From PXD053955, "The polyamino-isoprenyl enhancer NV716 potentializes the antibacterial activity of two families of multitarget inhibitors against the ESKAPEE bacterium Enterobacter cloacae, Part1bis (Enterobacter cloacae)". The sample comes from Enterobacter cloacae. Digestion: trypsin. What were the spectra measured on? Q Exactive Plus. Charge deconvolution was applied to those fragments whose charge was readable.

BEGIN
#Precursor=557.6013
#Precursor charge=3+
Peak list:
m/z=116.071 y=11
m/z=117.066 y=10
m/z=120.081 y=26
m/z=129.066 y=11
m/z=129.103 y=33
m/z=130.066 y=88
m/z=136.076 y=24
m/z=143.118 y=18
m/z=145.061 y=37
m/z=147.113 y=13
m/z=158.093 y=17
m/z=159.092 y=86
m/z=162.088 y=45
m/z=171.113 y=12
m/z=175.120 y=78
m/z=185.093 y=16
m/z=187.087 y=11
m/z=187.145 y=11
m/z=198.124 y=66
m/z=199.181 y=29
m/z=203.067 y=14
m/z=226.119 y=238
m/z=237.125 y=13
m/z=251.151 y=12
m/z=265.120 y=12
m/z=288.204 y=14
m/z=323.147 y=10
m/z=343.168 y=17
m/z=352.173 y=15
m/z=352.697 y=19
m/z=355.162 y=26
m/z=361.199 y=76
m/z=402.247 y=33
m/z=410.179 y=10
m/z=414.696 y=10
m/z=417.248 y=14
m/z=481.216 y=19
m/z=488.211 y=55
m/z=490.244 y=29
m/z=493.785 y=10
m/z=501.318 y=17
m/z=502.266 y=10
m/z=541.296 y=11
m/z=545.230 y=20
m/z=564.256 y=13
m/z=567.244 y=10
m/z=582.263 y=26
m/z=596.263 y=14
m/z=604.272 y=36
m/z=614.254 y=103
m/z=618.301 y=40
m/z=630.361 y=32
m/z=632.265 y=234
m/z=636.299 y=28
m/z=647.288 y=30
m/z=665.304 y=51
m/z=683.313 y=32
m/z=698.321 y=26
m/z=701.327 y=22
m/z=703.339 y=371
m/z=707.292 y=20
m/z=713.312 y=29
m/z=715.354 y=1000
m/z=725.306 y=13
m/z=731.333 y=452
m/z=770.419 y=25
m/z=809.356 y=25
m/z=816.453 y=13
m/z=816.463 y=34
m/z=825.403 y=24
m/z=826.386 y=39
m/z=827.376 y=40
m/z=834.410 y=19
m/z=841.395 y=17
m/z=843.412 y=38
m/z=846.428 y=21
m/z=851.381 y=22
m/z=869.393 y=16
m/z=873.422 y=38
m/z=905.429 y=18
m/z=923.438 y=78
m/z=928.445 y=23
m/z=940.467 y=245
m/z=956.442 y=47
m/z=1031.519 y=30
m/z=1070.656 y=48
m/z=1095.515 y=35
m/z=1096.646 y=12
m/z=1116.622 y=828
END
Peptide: SREDGSVPQPQEWR (very high)
Mods: none; Chemical formula: C70H107N23O25; Mass error: +0.7 ppm; Cleavages seen: 10 of 13; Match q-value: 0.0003; Protein: Gfo/Idh/MocA family oxidoreductase (HWQ14_13500, A0A7H8UFD8); Location: 170-183; Taxon: Enterobacter cloacae; Precursor neutral mass: 1669.782 Da; Order not fixed by the main ion series: S1-D4
Ion assignments:
int GS-CO 117.066
int GS 145.061
y1-NH3 158.093
immonium W 159.092
y1 175.120
int PQ-CO 198.124
int PQ 226.119
int PQE 355.162
y2 361.199
b8 2+ 414.696
b4 488.211
y3 490.244
b5 545.230
a6 604.272
b6-H2O 614.254
y4 618.301
b6 632.265
b12-NH3 2+ 647.288
y5-NH3 698.321
a7 703.339
y5 715.354
b7 731.333
y6-H2O 825.403
y6-NH3 826.386
y6 843.412
y7-NH3 923.438
a9 928.445
y7 940.467
b9 956.442